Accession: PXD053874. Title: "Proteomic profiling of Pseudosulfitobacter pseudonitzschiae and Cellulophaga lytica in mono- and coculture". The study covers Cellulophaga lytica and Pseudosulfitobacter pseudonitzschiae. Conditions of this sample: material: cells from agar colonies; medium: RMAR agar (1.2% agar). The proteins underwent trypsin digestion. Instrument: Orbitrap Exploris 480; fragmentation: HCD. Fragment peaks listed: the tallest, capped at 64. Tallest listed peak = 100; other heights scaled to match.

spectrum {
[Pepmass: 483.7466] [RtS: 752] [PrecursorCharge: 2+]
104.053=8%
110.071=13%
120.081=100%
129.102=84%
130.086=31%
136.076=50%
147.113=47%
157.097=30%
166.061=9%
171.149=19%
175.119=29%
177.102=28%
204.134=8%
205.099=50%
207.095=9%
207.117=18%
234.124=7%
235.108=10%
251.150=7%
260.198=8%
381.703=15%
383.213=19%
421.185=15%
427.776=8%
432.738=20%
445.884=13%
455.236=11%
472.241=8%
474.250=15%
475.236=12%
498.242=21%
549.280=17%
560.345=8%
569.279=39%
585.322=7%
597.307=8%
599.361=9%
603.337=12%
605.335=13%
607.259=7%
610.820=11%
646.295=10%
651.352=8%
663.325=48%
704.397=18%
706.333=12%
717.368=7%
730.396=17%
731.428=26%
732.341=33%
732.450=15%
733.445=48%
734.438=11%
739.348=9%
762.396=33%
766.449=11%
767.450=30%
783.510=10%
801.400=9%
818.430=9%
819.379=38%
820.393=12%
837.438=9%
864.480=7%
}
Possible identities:
1) GFVNKMDR (near certain)
Modified residues: none
Chemical formula: C41H67N13O12S
Monoisotopic mass: 965.4753 Da
Mass error: +3.5 ppm
Matched intensity: 29%
Bond coverage: 6 of 7
Measured neutral mass: 965.479 Da
Specificity: one end was not made by the enzyme
Residues the ladder does not order: M6-D7
Ion assignments:
| m/z | ion |
|---|---|
| 175.119 | y1 |
| 421.185 | y3 |
| 549.280 | y4 |
| 663.325 | y5 |
| 762.396 | y6 |
| 381.703 | y6^2 |
| 455.236 | y7^2 |
| 205.099 | b2 |
| 646.295 | y5-17 |
| 177.102 | a2 |
| 475.236 | parent-17^2 |
| 104.053 | immonium M |
| 120.081 | immonium F |